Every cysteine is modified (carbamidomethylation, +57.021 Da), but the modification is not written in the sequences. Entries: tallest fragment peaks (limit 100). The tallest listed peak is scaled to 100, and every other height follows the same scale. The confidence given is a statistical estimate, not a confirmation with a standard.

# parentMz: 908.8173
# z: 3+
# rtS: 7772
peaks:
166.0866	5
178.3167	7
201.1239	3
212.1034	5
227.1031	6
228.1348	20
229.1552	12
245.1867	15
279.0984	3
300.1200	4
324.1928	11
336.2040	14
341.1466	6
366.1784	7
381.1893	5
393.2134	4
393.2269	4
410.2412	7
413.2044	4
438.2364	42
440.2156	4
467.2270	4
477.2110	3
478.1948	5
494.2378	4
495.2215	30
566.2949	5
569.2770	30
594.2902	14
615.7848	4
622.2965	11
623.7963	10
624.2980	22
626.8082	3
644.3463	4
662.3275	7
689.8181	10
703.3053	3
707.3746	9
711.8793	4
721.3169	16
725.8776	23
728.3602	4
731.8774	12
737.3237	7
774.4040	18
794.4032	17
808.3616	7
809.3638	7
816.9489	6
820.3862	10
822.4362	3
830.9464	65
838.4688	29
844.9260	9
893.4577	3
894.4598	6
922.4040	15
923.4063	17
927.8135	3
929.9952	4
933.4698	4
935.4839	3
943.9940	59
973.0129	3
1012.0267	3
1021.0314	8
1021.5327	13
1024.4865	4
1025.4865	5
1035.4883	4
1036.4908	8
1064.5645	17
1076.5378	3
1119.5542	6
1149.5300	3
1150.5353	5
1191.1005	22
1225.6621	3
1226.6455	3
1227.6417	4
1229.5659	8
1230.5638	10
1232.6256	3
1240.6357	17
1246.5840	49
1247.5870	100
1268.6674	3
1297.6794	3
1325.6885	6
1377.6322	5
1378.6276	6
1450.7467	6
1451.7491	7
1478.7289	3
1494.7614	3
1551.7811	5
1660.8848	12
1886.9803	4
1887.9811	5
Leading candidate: VVHGPGDLRLENYPIPEPGPNEVLL
Confidence in the match: near certain
Modified residues: none
Theoretical neutral mass: 2723.4283 Da
Precursor mass error: +0.7 ppm
Intensity explained: 39%
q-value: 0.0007
Protein match: Sorbitol dehydrogenase (SORD, Q00796)
Protein positions: 13-37
Taxon: Homo sapiens
Precursor neutral mass: 2723.430 Da
Fragment annotation: 245.1867 is y(2), 838.4688 is y(8), 1064.5645 is y(10), 336.2040 is b(3), 393.2269 is b(4), 662.3275 is b(7), 644.3463 is b(12)²⁺, 1450.7467 is b(13), 725.8776 is b(13)²⁺, 774.4040 is b(14)²⁺, 1660.8848 is b(15), 830.9464 is b(15)²⁺, 1886.9803 is b(17), 943.9940 is b(17)²⁺, 1021.0314 is b(19)²⁺, 1191.1005 is b(22)²⁺, 1240.6357 is b(23)²⁺, 822.4362 is b(15)-NH3²⁺, 935.4839 is b(17)-NH3²⁺, 1012.0267 is b(19)-H2O²⁺, 212.1034 is int GPG, 341.1466 is int PNE, 366.1784 is int PGPN, 440.2156 is int PNEV, 495.2215 is int PGPNE, 594.2902 is int PGPNEV, 1021.5327 is b(19)²⁺ M+1, 1451.7491 is b(13) M+1, 1887.9811 is b(17) M+1

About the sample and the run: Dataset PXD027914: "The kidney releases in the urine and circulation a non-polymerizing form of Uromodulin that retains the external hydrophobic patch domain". The sample is from Homo sapiens. The study asks whether a non-polymerizing form of uromodulin that keeps the external hydrophobic patch (THP+EHP) exists in urine and serum. Uromodulin was immunoprecipitated from human urine (after removing polymerizing THP) or from serum and digested with trypsin or chymotrypsin to map its C terminus by LC-MS/MS with different fragmentation modes. Experimental condition: method: Orbitrap Fusion Lumos, chymotrypsin digest, EThcD. The digestion used chymotrypsin. Fragmentation by HCD.